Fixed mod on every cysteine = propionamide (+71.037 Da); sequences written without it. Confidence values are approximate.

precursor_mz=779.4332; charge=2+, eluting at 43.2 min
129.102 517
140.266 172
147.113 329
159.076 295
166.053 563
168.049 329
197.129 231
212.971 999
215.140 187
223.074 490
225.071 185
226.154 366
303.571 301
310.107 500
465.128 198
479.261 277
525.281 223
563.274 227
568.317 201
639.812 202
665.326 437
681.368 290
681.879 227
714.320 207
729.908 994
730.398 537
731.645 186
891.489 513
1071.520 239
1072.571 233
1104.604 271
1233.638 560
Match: VPKENVLIGEGAGFK, 99%
Elemental formula: C71H116N18O21; Monoisotopic mass: 1556.8562 Da; Mass error: -2.8 ppm; Explained intensity: 40%; Taxon: Bos taurus; Residues the ladder does not order: G9-E10, G11-F14
Fragment assignments:
129.102 517 y1-H2O+
140.266 172 ?
147.113 329 y1+
159.076 295 ?
166.053 563 ?
168.049 329 ?
197.129 231 b2+
212.971 999 ?
215.140 187 ?
223.074 490 ?
225.071 185 ?
226.154 366 ?
303.571 301 ?
310.107 500 ?
465.128 198 ?
479.261 277 y5+
525.281 223 ?
563.274 227 ?
568.317 201 b5+
639.812 202 ?
665.326 437 y7+
681.368 290 y13++
681.879 227 ?
714.320 207 ?
729.908 994 y14++
730.398 537 ?
731.645 186 ?
891.489 513 y9+
1071.520 239 ?
1072.571 233 ?
1104.604 271 y11+
1233.638 560 y12+

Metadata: Material from Bos taurus was analysed. Sample details: strain: German Holstein; material: kidney cortex and medulla; medium: total mixed ration, 15% crude protein. Protein digestion was performed with trypsin. Tandem mass spectra were obtained on Q Exactive HF.